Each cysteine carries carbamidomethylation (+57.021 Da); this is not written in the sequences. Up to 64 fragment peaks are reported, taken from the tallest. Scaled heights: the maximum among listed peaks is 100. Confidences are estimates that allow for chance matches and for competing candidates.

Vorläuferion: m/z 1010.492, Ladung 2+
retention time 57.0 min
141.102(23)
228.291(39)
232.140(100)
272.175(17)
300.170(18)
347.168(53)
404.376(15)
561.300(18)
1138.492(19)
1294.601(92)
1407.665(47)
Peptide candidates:
* IWNAQLGVEDDAFTLN(deam)GR [90%]
PTMs: deamidation on N16; Chemical formula: C89H134N24O30; Share of listed intensity explained: 83%; Cleavages seen: 7 of 17; From protein: Peptidase, M16 family (CCNA_02721, A0A0H3CCX1); Protein's organism: Caulobacter vibrioides
Identified fragments: {"232.140": "y2", "272.175": "a2", "300.170": "b2", "347.168": "y3", "561.300": "y5", "1138.492": "y10", "1294.601": "y12", "1407.665": "y13"}

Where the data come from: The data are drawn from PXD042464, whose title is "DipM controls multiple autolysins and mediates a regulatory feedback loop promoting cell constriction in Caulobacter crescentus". The sample analysed here came from Caulobacter vibrioides. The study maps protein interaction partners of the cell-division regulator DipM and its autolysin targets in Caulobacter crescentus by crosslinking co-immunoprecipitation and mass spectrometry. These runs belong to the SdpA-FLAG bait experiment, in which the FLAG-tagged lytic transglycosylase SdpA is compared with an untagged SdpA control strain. Conditions of this sample: strain: NA1000 derivative; material: cells; extract: anti-FLAG co-immunoprecipitation after formaldehyde crosslinking. Digestion of the proteins employed trypsin. Tandem mass spectra were obtained on Q Exactive Plus by means of HCD fragmentation.